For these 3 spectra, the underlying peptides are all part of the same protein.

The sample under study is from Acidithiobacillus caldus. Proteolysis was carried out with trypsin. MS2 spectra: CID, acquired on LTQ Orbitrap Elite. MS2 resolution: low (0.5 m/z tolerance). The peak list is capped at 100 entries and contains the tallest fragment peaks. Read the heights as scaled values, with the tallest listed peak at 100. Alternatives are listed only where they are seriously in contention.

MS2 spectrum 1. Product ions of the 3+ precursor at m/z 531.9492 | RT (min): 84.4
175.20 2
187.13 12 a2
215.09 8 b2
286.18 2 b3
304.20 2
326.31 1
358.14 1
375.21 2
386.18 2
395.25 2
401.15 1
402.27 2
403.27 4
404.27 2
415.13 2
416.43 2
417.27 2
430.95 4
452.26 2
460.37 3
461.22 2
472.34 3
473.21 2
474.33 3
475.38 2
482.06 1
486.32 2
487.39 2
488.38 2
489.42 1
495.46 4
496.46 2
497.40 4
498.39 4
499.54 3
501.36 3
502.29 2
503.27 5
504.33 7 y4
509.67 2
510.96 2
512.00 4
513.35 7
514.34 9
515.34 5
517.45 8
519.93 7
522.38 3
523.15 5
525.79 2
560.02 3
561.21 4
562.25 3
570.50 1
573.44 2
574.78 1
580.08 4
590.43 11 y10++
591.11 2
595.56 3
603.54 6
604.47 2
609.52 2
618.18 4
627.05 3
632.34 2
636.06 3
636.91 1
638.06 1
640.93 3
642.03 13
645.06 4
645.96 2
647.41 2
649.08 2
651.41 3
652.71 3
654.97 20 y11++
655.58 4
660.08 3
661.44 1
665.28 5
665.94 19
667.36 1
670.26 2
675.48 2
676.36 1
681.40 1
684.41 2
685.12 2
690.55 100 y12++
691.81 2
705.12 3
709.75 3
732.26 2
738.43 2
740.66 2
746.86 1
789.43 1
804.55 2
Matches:
1) TLAEGERVSFEVTR - near certain

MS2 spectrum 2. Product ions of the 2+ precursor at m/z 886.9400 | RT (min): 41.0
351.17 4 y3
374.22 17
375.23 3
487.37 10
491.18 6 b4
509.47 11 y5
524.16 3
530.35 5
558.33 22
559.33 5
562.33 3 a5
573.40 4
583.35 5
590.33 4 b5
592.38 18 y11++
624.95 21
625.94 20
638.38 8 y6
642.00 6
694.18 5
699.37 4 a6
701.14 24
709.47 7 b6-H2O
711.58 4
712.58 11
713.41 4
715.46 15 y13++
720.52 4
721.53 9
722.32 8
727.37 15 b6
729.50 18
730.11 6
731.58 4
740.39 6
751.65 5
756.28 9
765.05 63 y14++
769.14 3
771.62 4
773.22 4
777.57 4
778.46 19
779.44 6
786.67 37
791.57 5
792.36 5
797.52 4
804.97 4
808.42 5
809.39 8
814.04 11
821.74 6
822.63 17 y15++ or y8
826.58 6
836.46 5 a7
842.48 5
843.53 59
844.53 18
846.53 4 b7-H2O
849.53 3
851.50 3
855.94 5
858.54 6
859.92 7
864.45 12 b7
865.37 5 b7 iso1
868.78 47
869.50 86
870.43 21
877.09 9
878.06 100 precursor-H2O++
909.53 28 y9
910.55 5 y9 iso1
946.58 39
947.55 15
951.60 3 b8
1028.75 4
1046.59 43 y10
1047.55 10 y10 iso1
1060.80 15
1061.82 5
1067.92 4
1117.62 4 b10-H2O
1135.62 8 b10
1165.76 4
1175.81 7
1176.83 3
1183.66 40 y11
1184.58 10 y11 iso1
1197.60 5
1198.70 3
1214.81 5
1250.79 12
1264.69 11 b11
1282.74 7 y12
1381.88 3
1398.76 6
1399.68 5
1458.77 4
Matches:
1) EDVFVHHSAIEGTGFK - near certain

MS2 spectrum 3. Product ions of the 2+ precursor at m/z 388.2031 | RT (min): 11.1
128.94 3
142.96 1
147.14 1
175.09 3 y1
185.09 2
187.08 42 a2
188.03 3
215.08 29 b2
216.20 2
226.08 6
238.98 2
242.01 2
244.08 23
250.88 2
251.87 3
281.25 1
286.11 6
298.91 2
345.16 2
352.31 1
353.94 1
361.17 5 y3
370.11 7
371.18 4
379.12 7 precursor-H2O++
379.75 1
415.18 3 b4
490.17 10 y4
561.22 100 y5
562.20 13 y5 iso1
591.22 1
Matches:
1) TLAEGER - near certain

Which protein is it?
Cold-shock protein (BAE27_08715, A0A1E7YSM7).

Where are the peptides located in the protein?
EDVFVHHSAIEGTGFK (25-40), TLAEGER (41-47), TLAEGERVSFEVTR (41-54).

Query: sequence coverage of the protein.
Coverage = 30/67 residues = 45%.